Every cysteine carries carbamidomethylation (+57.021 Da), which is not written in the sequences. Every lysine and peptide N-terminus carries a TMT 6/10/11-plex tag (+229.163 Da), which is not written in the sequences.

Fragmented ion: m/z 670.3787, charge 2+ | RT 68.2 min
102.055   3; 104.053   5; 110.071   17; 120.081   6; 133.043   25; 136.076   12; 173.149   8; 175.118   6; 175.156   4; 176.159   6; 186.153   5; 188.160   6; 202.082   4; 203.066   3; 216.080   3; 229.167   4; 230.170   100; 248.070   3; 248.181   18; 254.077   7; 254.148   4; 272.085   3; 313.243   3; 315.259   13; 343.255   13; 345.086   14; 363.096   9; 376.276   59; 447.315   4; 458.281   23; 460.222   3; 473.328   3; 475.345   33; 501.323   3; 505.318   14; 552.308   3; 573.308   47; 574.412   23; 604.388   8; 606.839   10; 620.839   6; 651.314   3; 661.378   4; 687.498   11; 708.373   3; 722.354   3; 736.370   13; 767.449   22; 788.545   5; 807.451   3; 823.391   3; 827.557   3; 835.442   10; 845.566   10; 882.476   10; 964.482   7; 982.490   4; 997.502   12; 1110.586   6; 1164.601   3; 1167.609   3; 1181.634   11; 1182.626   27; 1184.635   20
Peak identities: 376.276 [y1], 505.318 [y2], 604.388 [y3], 767.449 [y4], 882.476 [y5], 997.502 [y6], 343.255 [b1], 458.281 [b2], 573.308 [b3], 736.370 [b4], 835.442 [b5], 964.482 [b6], 315.259 [a1], 708.373 [a4], 661.378 [precursor-H2O^2], 102.055 [Imm-E], 136.076 [Imm-Y], 230.170 [cleaved tag]
Interpretation: IN[+0.9840]DYVEK
Confidence: 99%
Theoretical neutral mass: 1338.7437 Da | Mass error: -0.6 ppm | Taxon: Bos taurus | Observed mass: 1338.743 Da

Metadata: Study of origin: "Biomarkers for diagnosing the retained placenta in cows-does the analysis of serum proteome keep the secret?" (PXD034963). Sample source (organism): Bos taurus. Sample details: material: serum; time: 12-24 h after calving; mixed groups: retained placenta and physiologic puerperium samples plus pooled internal standard. Proteolytic enzyme: trypsin. The instrument used was Q Exactive.